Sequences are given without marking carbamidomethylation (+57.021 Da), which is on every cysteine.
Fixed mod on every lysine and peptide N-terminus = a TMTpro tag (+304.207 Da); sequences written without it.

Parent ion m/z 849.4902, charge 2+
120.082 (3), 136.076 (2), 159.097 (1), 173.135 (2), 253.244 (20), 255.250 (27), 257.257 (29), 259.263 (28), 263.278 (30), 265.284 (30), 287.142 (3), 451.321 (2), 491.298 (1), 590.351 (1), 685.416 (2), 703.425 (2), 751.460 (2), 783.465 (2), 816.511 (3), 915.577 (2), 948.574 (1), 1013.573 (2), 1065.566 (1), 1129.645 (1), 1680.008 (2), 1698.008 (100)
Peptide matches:
  VSIFFDYAK | fairly confident
Theoretical neutral mass: 1696.9685 Da
Bonds covered: 3 of 8
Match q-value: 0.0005
Precursor neutral mass: 1696.966 Da
Order taken from the database: V1-F4, F5-D6, Y7-A8
Fragment annotation: immonium F = 120.08 | immonium Y = 136.08 | y1 = 451.32 | y3 = 685.42 | b4 = 751.46 | b6 = 1013.57
Probable second peptide in the scan: DAVLLVFANK, charge 2, m/z 849.53; its peaks: b3 = 590.35 | y4 = 783.47 | b5 = 816.51 | b6 = 915.58

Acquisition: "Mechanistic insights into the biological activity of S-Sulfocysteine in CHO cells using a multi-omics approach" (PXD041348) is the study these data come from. Derived from Cricetulus griseus. Recorded for this sample: run type: fraction series; strain: CHO-K1 GS; material: cells; extract: tryptic peptides, high pH reversed-phase fraction; fraction: fraction 4. Proteolysis was carried out with trypsin. Instrument | timsTOF Pro.